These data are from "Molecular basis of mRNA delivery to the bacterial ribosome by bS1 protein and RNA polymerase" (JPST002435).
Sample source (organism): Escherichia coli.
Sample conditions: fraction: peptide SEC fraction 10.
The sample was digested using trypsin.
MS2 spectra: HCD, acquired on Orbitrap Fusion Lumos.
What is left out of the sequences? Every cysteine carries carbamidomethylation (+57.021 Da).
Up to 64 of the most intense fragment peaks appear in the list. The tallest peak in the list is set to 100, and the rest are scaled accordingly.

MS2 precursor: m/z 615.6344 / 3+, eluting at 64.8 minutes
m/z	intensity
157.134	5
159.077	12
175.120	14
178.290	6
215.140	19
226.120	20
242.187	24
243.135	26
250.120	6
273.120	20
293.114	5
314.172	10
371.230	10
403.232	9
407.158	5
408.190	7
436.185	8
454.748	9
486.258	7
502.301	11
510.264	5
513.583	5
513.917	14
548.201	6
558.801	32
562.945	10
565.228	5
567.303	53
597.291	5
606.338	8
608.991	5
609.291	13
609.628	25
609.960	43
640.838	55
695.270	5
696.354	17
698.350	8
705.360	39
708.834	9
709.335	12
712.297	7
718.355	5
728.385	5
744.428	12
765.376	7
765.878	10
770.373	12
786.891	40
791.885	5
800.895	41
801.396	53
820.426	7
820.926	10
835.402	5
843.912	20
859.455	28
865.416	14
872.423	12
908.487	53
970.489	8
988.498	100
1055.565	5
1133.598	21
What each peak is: 698.350 [y6]; 908.487 [y8]; 454.748 [y8(2+)]; 1133.598 [y10]; 567.303 [y10(2+)]; 640.838 [y11(2+)]; 705.360 [y12(2+)]; 786.891 [y13(2+)]; 843.912 [y14(2+)]; 562.945 [y14(3+)]; 872.423 [y15(2+)]; 159.077 [b2]; 273.120 [b3]; 436.185 [b4]; 565.228 [b5]; 712.297 [b6]; 510.264 [y9-NH3(2+)]; 696.354 [y12-H2O(2+)]; 835.402 [y14-NH3(2+)]; 548.201 [b5-NH3]; 695.270 [b6-NH3]; 408.190 [a4]; 609.628 [precursor-H2O(3+)]; 609.960 [precursor-NH3(3+)]; 226.120 [int PQ]; 293.114 [int YE]; 407.158 [int NYE]
Sequence: TGNYEFPQPLHDALDK
Est. probability: 0.99
Not ruled out: -
Molecular formula: C83H121N21O27; Calculated mass: 1843.8741 Da; Precursor mass error: +3.9 ppm; Matched intensity: 47%; Bonds covered: 8 of 15; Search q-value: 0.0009; Observed mass: 1843.881 Da; Stretches of unproven order: P7-Q8, P9-L10, H11-K16